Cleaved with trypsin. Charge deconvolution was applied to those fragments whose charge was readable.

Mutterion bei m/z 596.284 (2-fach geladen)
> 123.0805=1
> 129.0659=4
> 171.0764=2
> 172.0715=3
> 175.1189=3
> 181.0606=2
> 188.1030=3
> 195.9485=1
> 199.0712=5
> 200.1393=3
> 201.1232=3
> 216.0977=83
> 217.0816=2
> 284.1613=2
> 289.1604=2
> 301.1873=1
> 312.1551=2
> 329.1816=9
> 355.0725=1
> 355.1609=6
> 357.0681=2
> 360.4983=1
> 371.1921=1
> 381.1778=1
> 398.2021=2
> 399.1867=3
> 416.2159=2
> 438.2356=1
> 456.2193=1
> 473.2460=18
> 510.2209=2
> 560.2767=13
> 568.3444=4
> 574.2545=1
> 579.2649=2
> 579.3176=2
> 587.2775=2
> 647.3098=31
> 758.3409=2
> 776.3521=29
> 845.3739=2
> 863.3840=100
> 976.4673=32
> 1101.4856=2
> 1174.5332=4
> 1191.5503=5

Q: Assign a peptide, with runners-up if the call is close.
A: TNISESSPSGGR
Chance of being right: 99%

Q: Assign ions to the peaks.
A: {"175.1189": "y(1)", "188.1030": "a(2)", "199.0712": "b(2)-NH3", "201.1232": "internal-IS", "216.0977": "b(2)", "217.0816": "internal-SE", "289.1604": "y(3)", "301.1873": "a(3)", "312.1551": "b(3)-NH3", "329.1816": "b(3)", "398.2021": "b(4)-H2O", "399.1867": "b(4)-NH3", "416.2159": "b(4)", "456.2193": "y(5)-NH3", "473.2460": "y(5)", "560.2767": "y(6)", "587.2775": "precursor-H2O²⁺", "647.3098": "y(7)", "758.3409": "y(8)-H2O", "776.3521": "y(8)", "845.3739": "y(9)-H2O", "863.3840": "y(9)", "976.4673": "y(10)", "1191.5503": "precursor"}

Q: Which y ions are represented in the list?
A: y1, y3, y5, y6, y7, y8, y9 and y10.